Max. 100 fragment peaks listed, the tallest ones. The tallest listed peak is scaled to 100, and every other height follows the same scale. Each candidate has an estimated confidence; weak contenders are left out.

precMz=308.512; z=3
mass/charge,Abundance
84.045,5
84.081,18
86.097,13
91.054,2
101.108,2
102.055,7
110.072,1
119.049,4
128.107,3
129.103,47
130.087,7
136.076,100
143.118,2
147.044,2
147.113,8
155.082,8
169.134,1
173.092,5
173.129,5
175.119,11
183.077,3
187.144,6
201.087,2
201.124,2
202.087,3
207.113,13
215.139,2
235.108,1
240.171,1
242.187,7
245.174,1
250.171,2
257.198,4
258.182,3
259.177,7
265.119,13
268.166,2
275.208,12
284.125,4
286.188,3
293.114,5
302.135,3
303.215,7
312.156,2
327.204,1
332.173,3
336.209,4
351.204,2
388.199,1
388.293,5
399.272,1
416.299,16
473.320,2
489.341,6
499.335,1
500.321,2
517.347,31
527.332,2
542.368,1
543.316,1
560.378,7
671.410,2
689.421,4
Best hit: N[+0.9840]KYTIKR, fair, 80%; else NKYTIKR via the M+1 peak, speculative, 10%
A deamidated peptide is hard to tell from a heavier isotope of the unmodified one.
Explained peaks, taking the likeliest candidate: {"136.08": "Y immonium", "517.35": "y4", "84.08": "K-NH3 immonium", "416.30": "y3", "86.10": "L/I immonium", "265.12": "internal-YT", "175.12": "y1", "259.18": "y4++", "303.22": "y2", "242.19": "internal-IK", "187.14": "internal-TI-CO", "286.19": "y2-NH3", "500.32": "y4-NH3", "101.11": "K immonium", "215.14": "internal-TI", "250.17": "y4-H2O++", "499.34": "y4-H2O", "399.27": "y3-NH3"}

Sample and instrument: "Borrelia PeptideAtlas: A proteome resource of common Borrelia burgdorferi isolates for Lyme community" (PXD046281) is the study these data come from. In terms of species, the sample is from Borreliella burgdorferi. The sample: run type: fraction series; strain: B31-5A4; extract: total proteome, high pH reversed-phase fractionation; fraction: fraction 13.